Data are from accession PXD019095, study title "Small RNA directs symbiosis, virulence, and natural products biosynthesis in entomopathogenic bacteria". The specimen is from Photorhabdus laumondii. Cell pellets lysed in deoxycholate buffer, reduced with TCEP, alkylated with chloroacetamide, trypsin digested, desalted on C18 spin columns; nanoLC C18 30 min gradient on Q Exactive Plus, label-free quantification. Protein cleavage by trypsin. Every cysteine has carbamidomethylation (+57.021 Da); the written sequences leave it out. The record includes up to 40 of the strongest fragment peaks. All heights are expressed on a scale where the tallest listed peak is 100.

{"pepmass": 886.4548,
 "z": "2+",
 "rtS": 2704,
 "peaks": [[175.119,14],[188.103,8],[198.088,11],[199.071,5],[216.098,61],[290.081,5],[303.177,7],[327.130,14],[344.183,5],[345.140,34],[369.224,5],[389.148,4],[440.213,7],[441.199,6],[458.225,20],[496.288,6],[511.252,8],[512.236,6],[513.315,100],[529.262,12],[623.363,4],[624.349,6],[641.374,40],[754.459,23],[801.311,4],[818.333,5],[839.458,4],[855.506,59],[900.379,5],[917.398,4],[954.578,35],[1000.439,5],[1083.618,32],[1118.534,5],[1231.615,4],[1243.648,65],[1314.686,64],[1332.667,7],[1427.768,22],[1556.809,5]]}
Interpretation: NTELACEVTLQPLQR
Assignment confidence: 99%
Also possible: nothing close
Mods: only the fixed ones
Molecular formula: C74H126N22O26S
Calculated mass: 1770.8934 Da
Intensity explained: 96%
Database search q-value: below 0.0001
Species: Photorhabdus laumondii
Stretches of unproven order: N1-T2, P12-L13
Fragment annotation: 175.119 [y1]; 188.103 [a2]; 198.088 [b2-H2O]; 199.071 [b2-NH3]; 216.098 [b2]; 290.081 [int CE]; 303.177 [y2]; 327.130 [b3-H2O]; 344.183 [int TEL]; 345.140 [b3]; 389.148 [int CEV]; 440.213 [b4-H2O]; 441.199 [b4-NH3]; 458.225 [b4]; 496.288 [y4-NH3]; 511.252 [b5-H2O]; 512.236 [b5-NH3]; 513.315 [y4]; 529.262 [b5]; 624.349 [y5-NH3]; 641.374 [y5]; 754.459 [y6]; 801.311 [b7-NH3]; 818.333 [b7]; 855.506 [y7]; 900.379 [b8-NH3]; 917.398 [b8]; 954.578 [y8]; 1000.439 [b9-H2O]; 1083.618 [y9]; 1243.648 [y10]; 1314.686 [y11]; 1427.768 [y12]; 1556.809 [y13]